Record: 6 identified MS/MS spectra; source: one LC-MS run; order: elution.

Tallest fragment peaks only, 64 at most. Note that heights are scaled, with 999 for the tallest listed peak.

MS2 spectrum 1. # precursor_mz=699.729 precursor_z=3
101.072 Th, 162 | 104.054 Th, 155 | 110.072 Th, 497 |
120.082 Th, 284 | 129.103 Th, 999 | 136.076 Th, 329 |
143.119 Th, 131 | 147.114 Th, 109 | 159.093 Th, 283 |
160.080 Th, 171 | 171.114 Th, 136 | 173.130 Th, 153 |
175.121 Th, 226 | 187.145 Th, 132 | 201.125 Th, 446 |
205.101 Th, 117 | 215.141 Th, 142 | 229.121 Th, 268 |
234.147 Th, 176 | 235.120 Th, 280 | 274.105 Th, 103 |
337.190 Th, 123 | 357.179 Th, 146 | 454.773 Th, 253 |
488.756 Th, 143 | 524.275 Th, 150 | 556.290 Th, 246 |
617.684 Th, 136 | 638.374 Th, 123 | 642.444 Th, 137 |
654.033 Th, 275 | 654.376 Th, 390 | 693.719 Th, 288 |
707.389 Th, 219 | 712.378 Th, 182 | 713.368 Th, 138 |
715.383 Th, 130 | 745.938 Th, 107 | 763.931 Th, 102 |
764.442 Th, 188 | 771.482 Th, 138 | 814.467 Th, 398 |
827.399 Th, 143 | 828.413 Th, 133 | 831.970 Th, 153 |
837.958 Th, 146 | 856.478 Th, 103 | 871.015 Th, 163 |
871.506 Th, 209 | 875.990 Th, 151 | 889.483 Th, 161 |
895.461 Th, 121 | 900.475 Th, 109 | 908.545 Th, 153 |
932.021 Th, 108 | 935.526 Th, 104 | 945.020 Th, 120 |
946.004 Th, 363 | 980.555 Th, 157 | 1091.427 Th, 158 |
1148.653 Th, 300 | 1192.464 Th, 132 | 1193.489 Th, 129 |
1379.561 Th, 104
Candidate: HPLSHYGLAAAAHELGLLAR, 90%
Modifications: none
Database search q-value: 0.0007
Protein match: ROK family protein (C3Y92_12330, A0A4P6HMM0)
Measured neutral mass: 2096.165 Da
Peak annotations:
101.072 Th, 162 ? | 104.054 Th, 155 ? | 110.072 Th, 497 imm. H |
120.082 Th, 284 ? | 129.103 Th, 999 ? | 136.076 Th, 329 imm. Y |
143.119 Th, 131 ? | 147.114 Th, 109 ? | 159.093 Th, 283 ? |
160.080 Th, 171 ? | 171.114 Th, 136 ? | 173.130 Th, 153 ? |
175.121 Th, 226 y1 | 187.145 Th, 132 ? | 201.125 Th, 446 ? |
205.101 Th, 117 ? | 215.141 Th, 142 ? | 229.121 Th, 268 ? |
234.147 Th, 176 ? | 235.120 Th, 280 b2 | 274.105 Th, 103 ? |
337.190 Th, 123 ? | 357.179 Th, 146 ? | 454.773 Th, 253 y8++ |
488.756 Th, 143 b9++ | 524.275 Th, 150 b10++ | 556.290 Th, 246 ? |
617.684 Th, 136 ? | 638.374 Th, 123 ? | 642.444 Th, 137 y6 |
654.033 Th, 275 y19+++ | 654.376 Th, 390 ? | 693.719 Th, 288 prec-H2O+++ |
707.389 Th, 219 ? | 712.378 Th, 182 ? | 713.368 Th, 138 ? |
715.383 Th, 130 ? | 745.938 Th, 107 ? | 763.931 Th, 102 ? |
764.442 Th, 188 ? | 771.482 Th, 138 y7 | 814.467 Th, 398 ? |
827.399 Th, 143 ? | 828.413 Th, 133 ? | 831.970 Th, 153 y16++ |
837.958 Th, 146 ? | 856.478 Th, 103 ? | 871.015 Th, 163 ? |
871.506 Th, 209 ? | 875.990 Th, 151 ? | 889.483 Th, 161 ? |
895.461 Th, 121 ? | 900.475 Th, 109 ? | 908.545 Th, 153 y8 |
932.021 Th, 108 y18++ | 935.526 Th, 104 ? | 945.020 Th, 120 ? |
946.004 Th, 363 ? | 980.555 Th, 157 y19++ | 1091.427 Th, 158 ? |
1148.653 Th, 300 ? | 1192.464 Th, 132 ? | 1193.489 Th, 129 ? |
1379.561 Th, 104 ?

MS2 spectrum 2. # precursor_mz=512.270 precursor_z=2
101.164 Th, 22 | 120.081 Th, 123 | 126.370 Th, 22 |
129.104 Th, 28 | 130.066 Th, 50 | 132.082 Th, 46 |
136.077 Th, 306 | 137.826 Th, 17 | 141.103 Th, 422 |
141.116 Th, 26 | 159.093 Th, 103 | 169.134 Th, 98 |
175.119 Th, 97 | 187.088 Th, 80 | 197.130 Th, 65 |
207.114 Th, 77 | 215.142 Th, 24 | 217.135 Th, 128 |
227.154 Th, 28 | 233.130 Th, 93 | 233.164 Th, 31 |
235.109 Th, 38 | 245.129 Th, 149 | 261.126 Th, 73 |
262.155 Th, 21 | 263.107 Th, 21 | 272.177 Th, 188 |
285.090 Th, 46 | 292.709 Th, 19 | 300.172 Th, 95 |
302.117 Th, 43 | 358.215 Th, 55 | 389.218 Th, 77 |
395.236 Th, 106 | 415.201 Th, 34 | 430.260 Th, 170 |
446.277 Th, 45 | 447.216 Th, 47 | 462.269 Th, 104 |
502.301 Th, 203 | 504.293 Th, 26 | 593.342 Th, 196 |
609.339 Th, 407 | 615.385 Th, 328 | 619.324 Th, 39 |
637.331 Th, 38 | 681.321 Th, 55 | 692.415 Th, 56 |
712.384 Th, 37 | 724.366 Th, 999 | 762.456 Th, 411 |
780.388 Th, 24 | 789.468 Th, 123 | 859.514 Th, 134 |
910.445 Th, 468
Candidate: IWDFSIRS, 99%
Modifications: none
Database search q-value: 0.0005
Protein match: Coenzyme A biosynthesis bifunctional protein CoaBC (coaBC, A0A4P6HGY0)
Measured neutral mass: 1022.525 Da
Peak annotations:
101.164 Th, 22 ? | 120.081 Th, 123 imm. F | 126.370 Th, 22 ? |
129.104 Th, 28 ? | 130.066 Th, 50 ? | 132.082 Th, 46 ? |
136.077 Th, 306 ? | 137.826 Th, 17 ? | 141.103 Th, 422 ? |
141.116 Th, 26 ? | 159.093 Th, 103 imm. W | 169.134 Th, 98 ? |
175.119 Th, 97 ? | 187.088 Th, 80 ? | 197.130 Th, 65 ? |
207.114 Th, 77 ? | 215.142 Th, 24 ? | 217.135 Th, 128 ? |
227.154 Th, 28 ? | 233.130 Th, 93 ? | 233.164 Th, 31 ? |
235.109 Th, 38 ? | 245.129 Th, 149 ? | 261.126 Th, 73 ? |
262.155 Th, 21 y2 | 263.107 Th, 21 ? | 272.177 Th, 188 a2 |
285.090 Th, 46 ? | 292.709 Th, 19 ? | 300.172 Th, 95 b2 |
302.117 Th, 43 ? | 358.215 Th, 55 y3-NH3 | 389.218 Th, 77 ? |
395.236 Th, 106 ? | 415.201 Th, 34 b3 | 430.260 Th, 170 ? |
446.277 Th, 45 ? | 447.216 Th, 47 y7-NH3++ | 462.269 Th, 104 y4 |
502.301 Th, 203 ? | 504.293 Th, 26 FSIR internal | 593.342 Th, 196 ? |
609.339 Th, 407 y5 | 615.385 Th, 328 ? | 619.324 Th, 39 ? |
637.331 Th, 38 ? | 681.321 Th, 55 ? | 692.415 Th, 56 ? |
712.384 Th, 37 ? | 724.366 Th, 999 y6 | 762.456 Th, 411 ? |
780.388 Th, 24 ? | 789.468 Th, 123 ? | 859.514 Th, 134 ? |
910.445 Th, 468 y7
Likely co-fragmented peptide: YPFLLVDR, charge 2, m/z 511.79; its peaks: 175.119 [y1]; 261.126 [b2]; 389.218 [y3]; 502.301 [y4]; 615.385 [y5]; 762.456 [y6]; 859.514 [y7]

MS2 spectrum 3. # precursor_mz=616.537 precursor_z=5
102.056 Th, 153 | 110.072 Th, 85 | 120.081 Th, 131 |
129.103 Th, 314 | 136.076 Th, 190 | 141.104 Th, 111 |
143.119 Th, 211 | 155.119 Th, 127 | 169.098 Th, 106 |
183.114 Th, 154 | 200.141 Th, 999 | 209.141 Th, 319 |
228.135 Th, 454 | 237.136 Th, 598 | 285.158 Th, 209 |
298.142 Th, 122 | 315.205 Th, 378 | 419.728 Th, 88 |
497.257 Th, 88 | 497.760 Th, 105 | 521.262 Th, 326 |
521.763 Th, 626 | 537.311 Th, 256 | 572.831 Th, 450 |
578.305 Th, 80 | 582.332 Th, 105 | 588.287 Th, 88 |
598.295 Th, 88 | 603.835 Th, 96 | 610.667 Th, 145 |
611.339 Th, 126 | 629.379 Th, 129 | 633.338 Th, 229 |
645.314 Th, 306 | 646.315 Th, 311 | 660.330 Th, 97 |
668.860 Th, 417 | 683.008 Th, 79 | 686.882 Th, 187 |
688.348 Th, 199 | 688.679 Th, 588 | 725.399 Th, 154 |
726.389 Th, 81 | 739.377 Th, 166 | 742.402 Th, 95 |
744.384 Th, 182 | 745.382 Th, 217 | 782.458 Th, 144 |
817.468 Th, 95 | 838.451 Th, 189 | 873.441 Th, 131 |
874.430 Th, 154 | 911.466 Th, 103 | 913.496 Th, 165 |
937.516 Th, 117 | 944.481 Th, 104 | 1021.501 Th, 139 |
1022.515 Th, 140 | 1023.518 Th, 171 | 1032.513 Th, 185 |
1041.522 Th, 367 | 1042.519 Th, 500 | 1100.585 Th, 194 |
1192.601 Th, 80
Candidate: HVPEVAPVHLDAALEQDLAGAKQQFVPAK, 90%
Modifications: none
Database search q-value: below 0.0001
Protein match: Lipoprotein (C3Y92_10755, A0A4P6HM36)
Measured neutral mass: 3077.649 Da
Peak annotations:
102.056 Th, 153 imm. E | 110.072 Th, 85 imm. H | 120.081 Th, 131 imm. F |
129.103 Th, 314 y1-H2O | 136.076 Th, 190 ? | 141.104 Th, 111 ? |
143.119 Th, 211 ? | 155.119 Th, 127 ? | 169.098 Th, 106 ? |
183.114 Th, 154 ? | 200.141 Th, 999 y2-H2O | 209.141 Th, 319 a2 |
228.135 Th, 454 ? | 237.136 Th, 598 b2 | 285.158 Th, 209 ? |
298.142 Th, 122 ? | 315.205 Th, 378 y3 | 419.728 Th, 88 ? |
497.257 Th, 88 ? | 497.760 Th, 105 ? | 521.262 Th, 326 ? |
521.763 Th, 626 ? | 537.311 Th, 256 y10++ | 572.831 Th, 450 y11++ |
578.305 Th, 80 ? | 582.332 Th, 105 ? | 588.287 Th, 88 ? |
598.295 Th, 88 ? | 603.835 Th, 96 ? | 610.667 Th, 145 ? |
611.339 Th, 126 ? | 629.379 Th, 129 y12++ | 633.338 Th, 229 b6 |
645.314 Th, 306 ? | 646.315 Th, 311 ? | 660.330 Th, 97 ? |
668.860 Th, 417 b13++ | 683.008 Th, 79 ? | 686.882 Th, 187 y13++ |
688.348 Th, 199 ? | 688.679 Th, 588 ? | 725.399 Th, 154 b14++ |
726.389 Th, 81 ? | 739.377 Th, 166 ? | 742.402 Th, 95 y14-NH3++ |
744.384 Th, 182 ? | 745.382 Th, 217 ? | 782.458 Th, 144 ? |
817.468 Th, 95 y7 | 838.451 Th, 189 ? | 873.441 Th, 131 ? |
874.430 Th, 154 ? | 911.466 Th, 103 b17++ | 913.496 Th, 165 ? |
937.516 Th, 117 ? | 944.481 Th, 104 ? | 1021.501 Th, 139 ? |
1022.515 Th, 140 ? | 1023.518 Th, 171 b20-NH3++ | 1032.513 Th, 185 ? |
1041.522 Th, 367 ? | 1042.519 Th, 500 ? | 1100.585 Th, 194 ? |
1192.601 Th, 80 ?
Likely co-fragmented peptide: NLGLPEDQKFYLPAEVGEHFR, charge 4, m/z 615.57; its peaks: 228.135 [b2]; 285.158 [b3]; 645.314 [y5]; 744.384 [y6]; 1041.522 [y9]

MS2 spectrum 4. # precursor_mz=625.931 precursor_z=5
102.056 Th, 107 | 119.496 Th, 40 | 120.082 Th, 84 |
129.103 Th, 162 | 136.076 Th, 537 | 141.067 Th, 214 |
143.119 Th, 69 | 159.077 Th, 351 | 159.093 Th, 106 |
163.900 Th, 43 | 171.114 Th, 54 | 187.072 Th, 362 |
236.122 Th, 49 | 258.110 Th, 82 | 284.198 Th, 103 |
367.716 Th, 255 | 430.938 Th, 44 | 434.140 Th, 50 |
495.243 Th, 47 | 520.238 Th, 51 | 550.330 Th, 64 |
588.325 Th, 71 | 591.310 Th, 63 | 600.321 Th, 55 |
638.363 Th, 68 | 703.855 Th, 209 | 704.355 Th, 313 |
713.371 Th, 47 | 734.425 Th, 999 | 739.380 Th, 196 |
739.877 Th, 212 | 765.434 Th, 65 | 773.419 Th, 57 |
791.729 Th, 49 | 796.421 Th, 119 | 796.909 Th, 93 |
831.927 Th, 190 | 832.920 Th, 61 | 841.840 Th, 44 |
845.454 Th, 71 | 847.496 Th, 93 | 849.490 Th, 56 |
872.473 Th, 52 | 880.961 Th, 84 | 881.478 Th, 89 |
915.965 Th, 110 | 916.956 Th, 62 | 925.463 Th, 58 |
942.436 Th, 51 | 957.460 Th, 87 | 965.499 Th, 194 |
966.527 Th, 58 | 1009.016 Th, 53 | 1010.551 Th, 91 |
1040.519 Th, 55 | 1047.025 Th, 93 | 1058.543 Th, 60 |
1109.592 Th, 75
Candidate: GEADVDKLEWGALNVHNPAVYLPSFAGKK, 90%
Modifications: none
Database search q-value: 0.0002
Protein match: 4Fe-4S dicluster domain-containing protein (C3Y92_00575, A0A4V0YQC4)
Measured neutral mass: 3124.619 Da
Peak annotations:
102.056 Th, 107 imm. E | 119.496 Th, 40 ? | 120.082 Th, 84 imm. F |
129.103 Th, 162 y1-H2O | 136.076 Th, 537 imm. Y | 141.067 Th, 214 ? |
143.119 Th, 69 AV-CO internal | 159.077 Th, 351 a2 | 159.093 Th, 106 imm. W |
163.900 Th, 43 ? | 171.114 Th, 54 AV internal | 187.072 Th, 362 b2 |
236.122 Th, 49 ? | 258.110 Th, 82 b3 | 284.198 Th, 103 ? |
367.716 Th, 255 y7++ | 430.938 Th, 44 ? | 434.140 Th, 50 ? |
495.243 Th, 47 ? | 520.238 Th, 51 ? | 550.330 Th, 64 y5 |
588.325 Th, 71 ? | 591.310 Th, 63 ? | 600.321 Th, 55 ? |
638.363 Th, 68 ? | 703.855 Th, 209 ? | 704.355 Th, 313 ? |
713.371 Th, 47 ? | 734.425 Th, 999 y7 | 739.380 Th, 196 ? |
739.877 Th, 212 ? | 765.434 Th, 65 ? | 773.419 Th, 57 ? |
791.729 Th, 49 ? | 796.421 Th, 119 ? | 796.909 Th, 93 ? |
831.927 Th, 190 ? | 832.920 Th, 61 ? | 841.840 Th, 44 ? |
845.454 Th, 71 ? | 847.496 Th, 93 y8 | 849.490 Th, 56 ? |
872.473 Th, 52 ? | 880.961 Th, 84 ? | 881.478 Th, 89 ? |
915.965 Th, 110 ? | 916.956 Th, 62 ? | 925.463 Th, 58 ? |
942.436 Th, 51 ? | 957.460 Th, 87 b9 | 965.499 Th, 194 ? |
966.527 Th, 58 ? | 1009.016 Th, 53 b19++ | 1010.551 Th, 91 ? |
1040.519 Th, 55 ? | 1047.025 Th, 93 ? | 1058.543 Th, 60 b20++ |
1109.592 Th, 75 ?

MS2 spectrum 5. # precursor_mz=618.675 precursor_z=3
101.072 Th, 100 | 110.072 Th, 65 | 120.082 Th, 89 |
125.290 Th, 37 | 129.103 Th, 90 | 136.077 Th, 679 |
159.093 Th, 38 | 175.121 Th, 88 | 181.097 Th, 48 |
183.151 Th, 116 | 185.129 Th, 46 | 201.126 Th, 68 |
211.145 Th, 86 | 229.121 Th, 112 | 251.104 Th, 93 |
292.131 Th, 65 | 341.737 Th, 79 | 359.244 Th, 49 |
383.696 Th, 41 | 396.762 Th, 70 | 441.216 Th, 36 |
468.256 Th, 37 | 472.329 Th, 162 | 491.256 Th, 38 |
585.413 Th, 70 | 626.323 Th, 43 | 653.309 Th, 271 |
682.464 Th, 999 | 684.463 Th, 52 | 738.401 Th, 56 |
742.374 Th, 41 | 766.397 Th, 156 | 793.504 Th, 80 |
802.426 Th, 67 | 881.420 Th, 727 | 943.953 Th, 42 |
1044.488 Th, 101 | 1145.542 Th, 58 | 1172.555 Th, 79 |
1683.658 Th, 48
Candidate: RGEFYLDYQPILALR, 99%
Modifications: none
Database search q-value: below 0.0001
Protein match: Histidine kinase (C3Y92_00640, A0A4P6HHJ8)
Measured neutral mass: 1853.003 Da
Peak annotations:
101.072 Th, 100 imm. Q | 110.072 Th, 65 ? | 120.082 Th, 89 imm. F |
125.290 Th, 37 ? | 129.103 Th, 90 ? | 136.077 Th, 679 imm. Y |
159.093 Th, 38 ? | 175.121 Th, 88 y1 | 181.097 Th, 48 ? |
183.151 Th, 116 PI-CO internal | 185.129 Th, 46 LA internal | 201.126 Th, 68 LD-CO internal |
211.145 Th, 86 PI internal | 229.121 Th, 112 LD internal | 251.104 Th, 93 ? |
292.131 Th, 65 YQ internal | 341.737 Th, 79 y6++ | 359.244 Th, 49 y3 |
383.696 Th, 41 ? | 396.762 Th, 70 ? | 441.216 Th, 36 b7++ |
468.256 Th, 37 ? | 472.329 Th, 162 y4 | 491.256 Th, 38 ? |
585.413 Th, 70 y5 | 626.323 Th, 43 ? | 653.309 Th, 271 b5 |
682.464 Th, 999 y6 | 684.463 Th, 52 ? | 738.401 Th, 56 a6 |
742.374 Th, 41 ? | 766.397 Th, 156 b6 | 793.504 Th, 80 y7-NH3 |
802.426 Th, 67 ? | 881.420 Th, 727 b7 | 943.953 Th, 42 ? |
1044.488 Th, 101 b8 | 1145.542 Th, 58 ? | 1172.555 Th, 79 b9 |
1683.658 Th, 48 ?

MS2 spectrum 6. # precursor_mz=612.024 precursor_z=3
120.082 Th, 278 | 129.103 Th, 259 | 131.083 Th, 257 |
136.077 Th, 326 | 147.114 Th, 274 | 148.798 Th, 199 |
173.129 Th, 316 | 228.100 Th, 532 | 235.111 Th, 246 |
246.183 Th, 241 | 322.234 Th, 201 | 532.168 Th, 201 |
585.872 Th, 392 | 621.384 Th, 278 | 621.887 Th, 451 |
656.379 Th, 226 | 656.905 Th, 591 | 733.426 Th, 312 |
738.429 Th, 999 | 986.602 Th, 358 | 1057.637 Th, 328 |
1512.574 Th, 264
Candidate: GTSLYAALAAIDRLTAVK, 90%
Modifications: none
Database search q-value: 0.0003
Protein match: Radical SAM protein (C3Y92_01440, A0A4P6HFZ2)
Measured neutral mass: 1833.050 Da
Peak annotations:
120.082 Th, 278 ? | 129.103 Th, 259 y1-H2O | 131.083 Th, 257 a2 |
136.077 Th, 326 imm. Y | 147.114 Th, 274 y1 | 148.798 Th, 199 ? |
173.129 Th, 316 ? | 228.100 Th, 532 b3-H2O | 235.111 Th, 246 YA internal |
246.183 Th, 241 y2 | 322.234 Th, 201 ? | 532.168 Th, 201 ? |
585.872 Th, 392 y11++ | 621.384 Th, 278 y12++ | 621.887 Th, 451 ? |
656.379 Th, 226 ? | 656.905 Th, 591 y13++ | 733.426 Th, 312 ? |
738.429 Th, 999 y14++ | 986.602 Th, 358 y9 | 1057.637 Th, 328 y10 |
1512.574 Th, 264 ?

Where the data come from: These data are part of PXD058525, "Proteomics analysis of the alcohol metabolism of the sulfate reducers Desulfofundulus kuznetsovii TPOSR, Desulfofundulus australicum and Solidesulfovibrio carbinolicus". Sample details: material: cells; genotype: wild type; treatment: electron donor: methanol; dose: 20 mM; medium: sulfate basal medium with cobalt and vitamin B12; time: mid-exponential phase. Proteolysis: trypsin. Instrument: Orbitrap Exploris 480, HCD.